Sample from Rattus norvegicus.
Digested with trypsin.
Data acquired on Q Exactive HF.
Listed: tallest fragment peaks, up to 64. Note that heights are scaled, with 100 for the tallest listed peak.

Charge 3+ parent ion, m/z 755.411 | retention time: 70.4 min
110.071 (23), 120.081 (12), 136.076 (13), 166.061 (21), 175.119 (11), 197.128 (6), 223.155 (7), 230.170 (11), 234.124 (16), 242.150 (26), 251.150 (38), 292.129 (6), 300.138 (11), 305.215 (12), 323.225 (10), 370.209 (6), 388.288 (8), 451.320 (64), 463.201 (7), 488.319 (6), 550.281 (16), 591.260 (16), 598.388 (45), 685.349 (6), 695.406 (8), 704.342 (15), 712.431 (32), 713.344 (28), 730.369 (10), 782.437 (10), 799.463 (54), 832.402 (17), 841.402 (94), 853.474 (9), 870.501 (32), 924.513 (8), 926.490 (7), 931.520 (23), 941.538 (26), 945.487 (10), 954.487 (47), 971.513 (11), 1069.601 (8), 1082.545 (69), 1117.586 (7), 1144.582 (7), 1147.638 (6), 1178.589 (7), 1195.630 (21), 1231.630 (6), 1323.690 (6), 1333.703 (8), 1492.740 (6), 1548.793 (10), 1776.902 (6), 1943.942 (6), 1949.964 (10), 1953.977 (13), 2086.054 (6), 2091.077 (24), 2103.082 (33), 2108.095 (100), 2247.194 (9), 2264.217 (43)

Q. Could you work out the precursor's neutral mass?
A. A neutral mass of 2263.211 Da follows from (m/z − 1.00728) × 3.

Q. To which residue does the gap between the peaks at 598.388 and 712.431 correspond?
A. The interval measures 114.043 and matches asparagine (N), residue mass 114.043.

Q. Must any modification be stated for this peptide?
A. Yes, list a TMTpro tag on K17.

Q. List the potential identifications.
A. IHPMAYQLQLQAASNFK(+304.21) (prob. 0.99)

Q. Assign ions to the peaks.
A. 110.071 [immonium H], 120.081 [immonium F], 136.076 [immonium Y], 223.155 [a2], 242.150 [QL internal], 251.150 [b2], 292.129 [YQ internal], 300.138 [PMA internal], 305.215 [cleaved tag], 370.209 [QLQ internal], 451.320 [y1], 463.201 [PMAY internal], 550.281 [b5], 591.260 [PMAYQ internal], 598.388 [y2], 685.349 [a6], 695.406 [y3-NH3], 704.342 [PMAYQL internal], 712.431 [y3], 713.344 [b6], 782.437 [y4-NH3], 799.463 [y4], 841.402 [b7], 853.474 [y5-NH3], 870.501 [y5], 924.513 [y6-NH3], 926.490 [a8], 941.538 [y6], 954.487 [b8], 1069.601 [y7], 1082.545 [b9], 1195.630 [b10], 1323.690 [b11], 2264.217 [parent]

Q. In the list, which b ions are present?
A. b2, b5, b6, b7, b8, b9, b10 and b11.